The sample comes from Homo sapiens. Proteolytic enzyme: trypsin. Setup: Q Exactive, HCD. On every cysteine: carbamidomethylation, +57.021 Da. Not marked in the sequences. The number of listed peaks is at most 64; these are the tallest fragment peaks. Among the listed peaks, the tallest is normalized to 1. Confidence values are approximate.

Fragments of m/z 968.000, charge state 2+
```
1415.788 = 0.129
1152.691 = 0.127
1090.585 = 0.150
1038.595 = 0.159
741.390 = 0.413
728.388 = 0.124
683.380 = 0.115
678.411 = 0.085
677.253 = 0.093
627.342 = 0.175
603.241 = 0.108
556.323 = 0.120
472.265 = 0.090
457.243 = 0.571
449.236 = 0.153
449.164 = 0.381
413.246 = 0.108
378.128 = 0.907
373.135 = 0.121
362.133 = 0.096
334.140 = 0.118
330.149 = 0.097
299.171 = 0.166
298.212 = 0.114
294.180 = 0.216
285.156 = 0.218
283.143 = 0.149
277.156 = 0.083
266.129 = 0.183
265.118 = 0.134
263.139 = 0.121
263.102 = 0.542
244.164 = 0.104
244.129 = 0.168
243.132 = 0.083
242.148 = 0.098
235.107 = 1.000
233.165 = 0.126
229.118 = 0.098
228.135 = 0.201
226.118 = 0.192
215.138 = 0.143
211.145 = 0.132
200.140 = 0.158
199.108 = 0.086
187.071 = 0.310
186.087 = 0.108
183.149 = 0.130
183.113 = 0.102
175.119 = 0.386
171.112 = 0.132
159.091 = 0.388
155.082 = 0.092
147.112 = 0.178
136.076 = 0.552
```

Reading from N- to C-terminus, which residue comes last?
Lysine, K.

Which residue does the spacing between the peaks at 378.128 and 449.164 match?
Observed 71.036, residue mass 71.037, matched to alanine (A).

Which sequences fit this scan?
DFDAATYLALINAVYFK 0.99

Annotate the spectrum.
ion	m/z
imm. Y	136.076
y1	147.112
AV internal	171.112
NA internal	186.087
DA internal	187.071
IN-CO internal	200.140
AAT-H2O internal	226.118
IN internal	228.135
a2	235.107
AAT internal	244.129
b2	263.102
VY internal	263.139
TY internal	265.118
y2-NH3	277.156
NAV internal	285.156
y2	294.180
LAL internal	298.212
INA internal	299.171
FDA internal	334.140
b3	378.128
b4	449.164
ATYL internal	449.236
y3	457.243
b6-H2O	603.241
y5	627.342
y6	741.390
y9	1038.595
y12	1415.788